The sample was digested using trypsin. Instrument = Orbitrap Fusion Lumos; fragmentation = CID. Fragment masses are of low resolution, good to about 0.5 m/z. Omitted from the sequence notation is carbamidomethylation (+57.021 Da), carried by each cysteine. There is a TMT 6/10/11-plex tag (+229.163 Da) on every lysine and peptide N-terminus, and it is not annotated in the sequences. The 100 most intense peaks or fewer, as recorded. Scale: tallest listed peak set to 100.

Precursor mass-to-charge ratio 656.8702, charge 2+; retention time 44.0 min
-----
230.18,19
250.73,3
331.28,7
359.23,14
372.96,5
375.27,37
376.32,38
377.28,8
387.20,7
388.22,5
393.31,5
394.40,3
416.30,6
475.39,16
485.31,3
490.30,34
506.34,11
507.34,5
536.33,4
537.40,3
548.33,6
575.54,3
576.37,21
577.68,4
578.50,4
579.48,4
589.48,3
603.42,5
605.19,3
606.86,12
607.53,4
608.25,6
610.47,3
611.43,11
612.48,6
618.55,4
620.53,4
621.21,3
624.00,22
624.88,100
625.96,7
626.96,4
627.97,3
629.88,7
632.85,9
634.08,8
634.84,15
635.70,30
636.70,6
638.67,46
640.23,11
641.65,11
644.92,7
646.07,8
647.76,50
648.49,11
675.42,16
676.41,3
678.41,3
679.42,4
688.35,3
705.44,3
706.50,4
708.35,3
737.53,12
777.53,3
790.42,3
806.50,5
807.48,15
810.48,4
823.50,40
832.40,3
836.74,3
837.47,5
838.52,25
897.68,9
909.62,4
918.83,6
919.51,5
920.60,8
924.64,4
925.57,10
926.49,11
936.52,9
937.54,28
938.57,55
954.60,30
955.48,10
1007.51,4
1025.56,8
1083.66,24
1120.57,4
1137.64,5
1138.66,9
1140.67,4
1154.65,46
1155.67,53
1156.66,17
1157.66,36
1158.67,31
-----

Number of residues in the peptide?
Residue count: 7.

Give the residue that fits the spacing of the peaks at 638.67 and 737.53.
The peaks are 98.86 apart, matching valine (V) with residue mass 99.07.

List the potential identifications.
1. EGCVYVK [high]

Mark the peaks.
331.28 -> a1, 359.23 -> b1, 376.32 -> y1, 377.28 -> y1 13C, 416.30 -> b2, 475.39 -> y2, 548.33 -> a3, 576.37 -> b3, 620.53 -> y3-H2O, 638.67 -> y3, 647.76 -> precursor-H2O 2+, 675.42 -> b4, 676.41 -> b4 13C, 737.53 -> y4, 810.48 -> a5, 838.52 -> b5, 897.68 -> y5, 919.51 -> b6-H2O, 937.54 -> b6, 954.60 -> y6, 955.48 -> y6 13C

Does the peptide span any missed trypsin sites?
No missed sites.

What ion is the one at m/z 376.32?
The peak at m/z 376.32 is assigned to y1, which represents the last residue (K), charge 1+.

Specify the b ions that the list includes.
b1, b2, b3, b4, b5 and b6.